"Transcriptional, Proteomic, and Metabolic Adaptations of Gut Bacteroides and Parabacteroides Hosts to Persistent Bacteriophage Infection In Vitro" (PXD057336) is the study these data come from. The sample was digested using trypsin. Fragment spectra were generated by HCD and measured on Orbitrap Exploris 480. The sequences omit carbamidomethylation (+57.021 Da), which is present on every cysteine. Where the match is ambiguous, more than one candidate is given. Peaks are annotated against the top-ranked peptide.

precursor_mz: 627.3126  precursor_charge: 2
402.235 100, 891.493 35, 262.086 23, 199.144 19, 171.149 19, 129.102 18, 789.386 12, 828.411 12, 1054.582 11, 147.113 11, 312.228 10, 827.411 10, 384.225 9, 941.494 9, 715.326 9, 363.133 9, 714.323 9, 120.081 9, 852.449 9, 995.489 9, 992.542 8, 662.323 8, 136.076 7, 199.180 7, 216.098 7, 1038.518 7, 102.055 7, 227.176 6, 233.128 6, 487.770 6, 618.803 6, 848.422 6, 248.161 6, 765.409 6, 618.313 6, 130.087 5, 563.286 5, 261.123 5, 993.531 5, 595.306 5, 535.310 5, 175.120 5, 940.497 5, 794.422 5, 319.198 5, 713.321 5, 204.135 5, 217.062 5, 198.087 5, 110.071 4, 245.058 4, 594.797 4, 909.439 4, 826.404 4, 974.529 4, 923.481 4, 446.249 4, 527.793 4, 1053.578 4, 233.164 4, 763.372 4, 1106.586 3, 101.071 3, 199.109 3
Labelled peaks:
147.113: y1+ +K
248.161: y2+ +T
319.198: y3+ +A
891.493: y8+
446.249: y8++
992.542: y9+ +T
1106.586: y10+ +N
262.086: b2+ +M[Oxidation]N
363.133: b3+ +T
129.102: y1-H2O+
130.087: y1-NH3+
974.529: y9-H2O+
487.770: y9-H2O++
198.087: b2-CH4SO+
245.058: b2-NH3+
618.313: precursor-H2O++
618.803: precursor-NH3++
120.081: Imm-F
Match: M[Oxidation]NTPNTFLATK (confidence 0.99)
Mods: oxidation on M1 | Chemical formula: C54H88N14O18S | Theoretical neutral mass: 1252.6122 Da | Share of listed intensity explained: 29% | Cleavages seen: 6 of 10 | Measured neutral mass: 1252.611 Da | Order not fixed by the main ion series: P4-L8